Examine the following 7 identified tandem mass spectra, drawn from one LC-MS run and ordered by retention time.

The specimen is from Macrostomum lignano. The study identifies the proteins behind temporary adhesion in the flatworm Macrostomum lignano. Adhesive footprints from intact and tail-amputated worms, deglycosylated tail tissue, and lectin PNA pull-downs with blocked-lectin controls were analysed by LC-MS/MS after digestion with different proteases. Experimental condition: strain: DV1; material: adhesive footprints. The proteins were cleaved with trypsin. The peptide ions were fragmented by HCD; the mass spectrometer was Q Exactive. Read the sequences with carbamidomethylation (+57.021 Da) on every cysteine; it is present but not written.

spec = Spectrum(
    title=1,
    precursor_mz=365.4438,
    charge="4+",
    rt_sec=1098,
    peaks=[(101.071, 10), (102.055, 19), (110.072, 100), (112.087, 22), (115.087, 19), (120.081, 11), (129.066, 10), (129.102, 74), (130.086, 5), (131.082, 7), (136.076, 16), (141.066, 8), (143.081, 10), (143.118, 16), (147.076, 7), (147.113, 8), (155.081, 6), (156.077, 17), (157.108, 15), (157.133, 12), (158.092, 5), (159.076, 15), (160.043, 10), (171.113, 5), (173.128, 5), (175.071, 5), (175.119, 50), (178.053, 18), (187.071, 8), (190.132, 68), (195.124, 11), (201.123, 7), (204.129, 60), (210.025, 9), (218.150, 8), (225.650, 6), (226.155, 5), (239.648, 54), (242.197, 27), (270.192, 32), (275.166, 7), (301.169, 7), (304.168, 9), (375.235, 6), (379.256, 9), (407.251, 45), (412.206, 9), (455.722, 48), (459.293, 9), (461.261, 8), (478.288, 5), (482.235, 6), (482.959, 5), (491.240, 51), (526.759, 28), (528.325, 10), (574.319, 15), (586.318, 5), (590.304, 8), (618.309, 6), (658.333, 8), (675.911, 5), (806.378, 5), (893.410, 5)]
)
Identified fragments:
- y1 +R, 175.119
- y4^2 +EFR, 304.168
- y6^2 +SE, 412.206
- y7^2 +S, 455.722
- y9^2 +AA, 526.759
- b2 +RI, 270.192
- b3 +H, 407.251
- b3^2, 204.129
- b4 +A, 478.288
- b4^2, 239.648
- b5^2 +A, 275.166
- b9^2, 491.240
- y1-H2O, 157.108
- y1-NH3, 158.092
- y4-NH3, 590.304
- y6-NH3, 806.378
- y7-NH3, 893.410
- b3-H2O^2, 195.124
- b4-NH3, 461.261
- b9-H2O^2, 482.235
- a2, 242.197
- a3, 379.256
- AA-CO internal, 115.087
- AS-CO internal, 131.082
- AS-H2O internal, 141.066
- AA internal, 143.081
- SS-CO internal, 147.076
- AS internal, 159.076
- SS internal, 175.071
- imm(E), 102.055
- imm(H), 110.072
- imm(R-NH3), 112.087
- imm(F), 120.081
Best candidate: RIHAASSEEFRR (confidence 0.99)

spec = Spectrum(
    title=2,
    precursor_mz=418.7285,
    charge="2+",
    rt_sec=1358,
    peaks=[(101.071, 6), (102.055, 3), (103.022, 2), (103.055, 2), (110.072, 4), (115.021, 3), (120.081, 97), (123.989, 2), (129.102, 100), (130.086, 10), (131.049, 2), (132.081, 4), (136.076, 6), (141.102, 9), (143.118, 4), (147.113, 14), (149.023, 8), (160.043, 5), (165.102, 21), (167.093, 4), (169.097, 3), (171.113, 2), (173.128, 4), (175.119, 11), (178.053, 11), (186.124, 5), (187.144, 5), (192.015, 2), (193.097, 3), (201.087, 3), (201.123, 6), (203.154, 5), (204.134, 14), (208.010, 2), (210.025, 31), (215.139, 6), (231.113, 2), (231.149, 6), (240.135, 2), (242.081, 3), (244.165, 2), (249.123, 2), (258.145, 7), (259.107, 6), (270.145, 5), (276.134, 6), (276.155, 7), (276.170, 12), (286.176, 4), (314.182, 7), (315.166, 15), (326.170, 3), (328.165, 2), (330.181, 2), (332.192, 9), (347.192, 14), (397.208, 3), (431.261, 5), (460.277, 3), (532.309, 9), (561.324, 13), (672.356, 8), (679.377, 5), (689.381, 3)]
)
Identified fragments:
- y1 +K, 147.113
- y2 +E, 276.155
- y3 +A, 347.192
- y4 +I, 460.277
- y5 +T, 561.324
- y6 +Q, 689.381
- b2 +FQ, 276.134
- y1-H2O, 129.102
- y1-NH3, 130.086
- y2-H2O, 258.145
- y6-NH3, 672.356
- b2-NH3, 259.107
- TIA internal, 286.176
- imm(Q), 101.071
- imm(E), 102.055
- imm(F), 120.081
Best candidate: FQTIAEK (confidence 0.99)

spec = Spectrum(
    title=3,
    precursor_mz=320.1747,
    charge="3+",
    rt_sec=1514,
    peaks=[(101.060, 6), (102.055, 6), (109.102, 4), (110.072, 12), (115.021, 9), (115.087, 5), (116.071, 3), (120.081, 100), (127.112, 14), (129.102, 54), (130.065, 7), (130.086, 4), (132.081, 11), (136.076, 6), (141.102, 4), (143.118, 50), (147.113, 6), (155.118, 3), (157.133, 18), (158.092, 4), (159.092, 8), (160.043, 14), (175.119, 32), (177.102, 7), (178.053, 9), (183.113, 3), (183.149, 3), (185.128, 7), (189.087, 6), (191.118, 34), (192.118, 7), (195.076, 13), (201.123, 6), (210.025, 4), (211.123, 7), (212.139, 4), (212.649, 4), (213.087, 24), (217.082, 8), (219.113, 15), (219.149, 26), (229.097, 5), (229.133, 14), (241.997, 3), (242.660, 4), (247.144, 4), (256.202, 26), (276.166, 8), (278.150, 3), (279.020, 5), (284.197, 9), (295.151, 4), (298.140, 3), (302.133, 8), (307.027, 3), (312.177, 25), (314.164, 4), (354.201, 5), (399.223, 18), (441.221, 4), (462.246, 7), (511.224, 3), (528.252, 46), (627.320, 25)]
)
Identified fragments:
- y1 +R, 175.119
- y2 +H, 312.177
- y3 +E, 441.221
- y4 +S, 528.252
- y5 +V, 627.320
- y5^2, 314.164
- b2 +LA, 185.128
- y1-NH3, 158.092
- y2-NH3, 295.151
- y4-NH3, 511.224
- a2, 157.133
- imm(E), 102.055
- imm(H), 110.072
- imm(F), 120.081
Best candidate: LAFVSEHR (confidence 0.99)

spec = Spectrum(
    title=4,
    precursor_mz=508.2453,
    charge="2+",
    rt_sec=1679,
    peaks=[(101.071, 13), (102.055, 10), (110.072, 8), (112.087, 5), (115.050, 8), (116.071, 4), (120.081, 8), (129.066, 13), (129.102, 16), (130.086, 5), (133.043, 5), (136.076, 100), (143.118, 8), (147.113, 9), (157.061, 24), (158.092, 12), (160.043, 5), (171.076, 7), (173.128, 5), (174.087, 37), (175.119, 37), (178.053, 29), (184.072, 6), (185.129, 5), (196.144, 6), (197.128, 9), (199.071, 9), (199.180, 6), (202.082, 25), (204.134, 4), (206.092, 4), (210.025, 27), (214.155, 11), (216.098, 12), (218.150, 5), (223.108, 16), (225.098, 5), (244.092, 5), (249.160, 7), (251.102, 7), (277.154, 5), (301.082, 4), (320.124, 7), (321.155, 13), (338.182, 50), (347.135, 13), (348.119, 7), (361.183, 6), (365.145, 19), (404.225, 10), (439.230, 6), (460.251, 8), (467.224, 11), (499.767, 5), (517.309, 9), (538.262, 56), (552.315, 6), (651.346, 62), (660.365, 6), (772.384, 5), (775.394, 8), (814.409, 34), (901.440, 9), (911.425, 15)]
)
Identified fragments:
- y1 +R, 175.119
- y2 +Y, 338.182
- y3 +E, 467.224
- y4 +A, 538.262
- y5 +L, 651.346
- y6 +Y, 814.409
- y7 +S, 901.440
- b2 +NS, 202.082
- b3 +Y, 365.145
- y1-NH3, 158.092
- y2-NH3, 321.155
- b2-H2O, 184.072
- b3-H2O, 347.135
- b3-NH3, 348.119
- a2, 174.087
- LA internal, 185.129
- SY-CO internal, 223.108
- YL-CO internal, 249.160
- SY internal, 251.102
- YL internal, 277.154
- imm(E), 102.055
- imm(R-NH3), 112.087
- imm(Y), 136.076
Best candidate: NSYLAEYR (confidence 0.99)

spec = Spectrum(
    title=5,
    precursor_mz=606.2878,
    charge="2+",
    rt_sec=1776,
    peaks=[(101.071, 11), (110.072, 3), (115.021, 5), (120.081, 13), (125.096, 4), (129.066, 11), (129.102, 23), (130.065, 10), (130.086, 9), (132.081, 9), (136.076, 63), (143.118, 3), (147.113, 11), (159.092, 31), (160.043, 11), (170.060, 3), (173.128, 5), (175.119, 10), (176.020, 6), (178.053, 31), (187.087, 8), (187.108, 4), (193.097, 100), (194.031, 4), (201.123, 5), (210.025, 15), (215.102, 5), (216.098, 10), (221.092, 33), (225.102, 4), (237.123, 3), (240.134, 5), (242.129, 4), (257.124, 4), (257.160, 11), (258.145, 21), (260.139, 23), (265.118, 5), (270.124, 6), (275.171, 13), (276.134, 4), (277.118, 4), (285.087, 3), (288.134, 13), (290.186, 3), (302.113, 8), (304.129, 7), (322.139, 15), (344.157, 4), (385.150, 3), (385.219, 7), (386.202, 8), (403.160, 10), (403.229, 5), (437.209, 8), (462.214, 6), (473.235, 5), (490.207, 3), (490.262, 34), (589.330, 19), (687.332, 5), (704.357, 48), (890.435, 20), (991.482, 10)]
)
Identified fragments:
- y1 +K, 147.113
- y2 +Q, 275.171
- y3 +Q, 403.229
- y4 +S, 490.262
- y5 +V, 589.330
- y6 +D, 704.357
- y7 +W, 890.435
- y8 +T, 991.482
- b2 +GY, 221.092
- b3 +T, 322.139
- y1-H2O, 129.102
- y1-NH3, 130.086
- y2-H2O, 257.160
- y2-NH3, 258.145
- y3-H2O, 385.219
- y3-NH3, 386.202
- y4-NH3, 473.235
- y6-NH3, 687.332
- y7-NH3^2, 437.209
- b3-H2O, 304.129
- b4-H2O, 490.207
- a2, 193.097
- VS internal, 187.108
- DV internal, 215.102
- SQ internal, 216.098
- YT-CO internal, 237.123
- QQ internal, 257.124
- TW-CO internal, 260.139
- YT internal, 265.118
- TW-H2O internal, 270.124
- TW internal, 288.134
- WD internal, 302.113
- SQQ internal, 344.157
- TWD-H2O internal, 385.150
- TWD internal, 403.160
- imm(Q), 101.071
- imm(Y), 136.076
- imm(W), 159.092
Best candidate: GYTWDVSQQK (confidence 0.99)

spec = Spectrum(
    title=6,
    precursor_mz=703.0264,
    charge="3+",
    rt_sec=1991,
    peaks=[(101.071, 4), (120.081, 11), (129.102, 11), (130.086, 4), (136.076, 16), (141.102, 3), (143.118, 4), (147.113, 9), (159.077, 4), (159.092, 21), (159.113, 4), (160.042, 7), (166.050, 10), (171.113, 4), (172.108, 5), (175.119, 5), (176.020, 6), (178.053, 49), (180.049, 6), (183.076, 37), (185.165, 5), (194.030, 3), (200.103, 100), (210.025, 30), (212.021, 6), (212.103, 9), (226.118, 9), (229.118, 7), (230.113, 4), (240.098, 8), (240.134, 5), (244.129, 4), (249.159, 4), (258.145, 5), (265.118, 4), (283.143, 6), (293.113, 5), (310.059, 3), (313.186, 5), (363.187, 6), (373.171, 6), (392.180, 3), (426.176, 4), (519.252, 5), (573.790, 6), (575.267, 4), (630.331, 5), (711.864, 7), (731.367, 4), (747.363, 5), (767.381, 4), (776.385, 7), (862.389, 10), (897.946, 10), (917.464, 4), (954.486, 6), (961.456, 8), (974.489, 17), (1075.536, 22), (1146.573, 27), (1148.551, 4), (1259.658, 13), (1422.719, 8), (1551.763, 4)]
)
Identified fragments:
- y1 +K, 147.113
- y3 +SE, 363.187
- y5 +PD, 575.267
- y6 +R, 731.367
- y8 +SV, 917.464
- y9 +G, 974.489
- y10 +T, 1075.536
- y11 +A, 1146.573
- y11^2, 573.790
- y12 +L, 1259.658
- y12^2, 630.331
- y13 +Y, 1422.719
- y13^2, 711.864
- y14 +E, 1551.763
- y14^2, 776.385
- y17^2 +GSV, 897.946
- y18^2 +I, 954.486
- b2 +AQ, 200.103
- b3 +I, 313.186
- y1-H2O, 129.102
- y1-NH3, 130.086
- y2-H2O, 258.145
- y14-H2O^2, 767.381
- b2-NH3, 183.076
- a2, 172.108
- IG-CO internal, 143.118
- TG internal, 159.077
- IG internal, 171.113
- ATG-H2O internal, 212.103
- GSV-H2O internal, 226.118
- VE internal, 229.118
- ATG internal, 230.113
- GSV internal, 244.129
- EY-CO internal, 265.118
- EY internal, 293.113
- GSVE internal, 373.171
- VEY internal, 392.180
- imm(Q), 101.071
- imm(Y), 136.076
Best candidate: AQIGSVEYLATGSVRPDSEK (confidence 0.99)

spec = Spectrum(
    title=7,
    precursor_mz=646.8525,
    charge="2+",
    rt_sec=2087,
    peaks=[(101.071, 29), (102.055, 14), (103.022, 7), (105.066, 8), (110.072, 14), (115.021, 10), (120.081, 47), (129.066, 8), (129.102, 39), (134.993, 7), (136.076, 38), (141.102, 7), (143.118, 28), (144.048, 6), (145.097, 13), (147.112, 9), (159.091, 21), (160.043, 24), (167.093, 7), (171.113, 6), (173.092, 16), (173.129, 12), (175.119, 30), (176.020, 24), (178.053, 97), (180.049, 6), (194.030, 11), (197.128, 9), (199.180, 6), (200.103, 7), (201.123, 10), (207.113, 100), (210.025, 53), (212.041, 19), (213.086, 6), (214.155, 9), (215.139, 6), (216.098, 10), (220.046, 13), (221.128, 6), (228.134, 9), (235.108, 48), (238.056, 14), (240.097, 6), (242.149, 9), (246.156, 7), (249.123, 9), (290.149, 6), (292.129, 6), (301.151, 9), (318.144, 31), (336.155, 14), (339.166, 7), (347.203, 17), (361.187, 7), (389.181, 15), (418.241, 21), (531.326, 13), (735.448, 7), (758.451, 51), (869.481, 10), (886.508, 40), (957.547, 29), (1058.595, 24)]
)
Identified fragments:
- y1 +R, 175.119
- y2 +A, 246.156
- y3 +T, 347.203
- y4 +A, 418.241
- y5 +L, 531.326
- y7 +LN, 758.451
- y8 +Q, 886.508
- y9 +A, 957.547
- y10 +T, 1058.595
- b2 +SF, 235.108
- b3 +T, 336.155
- y8-NH3, 869.481
- b3-H2O, 318.144
- b4-H2O, 389.181
- a2, 207.113
- TA-CO internal, 145.097
- TA internal, 173.092
- AQ internal, 200.103
- QL-CO internal, 214.155
- FT-CO internal, 221.128
- LN internal, 228.134
- QL internal, 242.149
- FT internal, 249.123
- TAQ internal, 301.151
- imm(Q), 101.071
- imm(F), 120.081
Best candidate: SFTAQLNLATAR (confidence 0.99)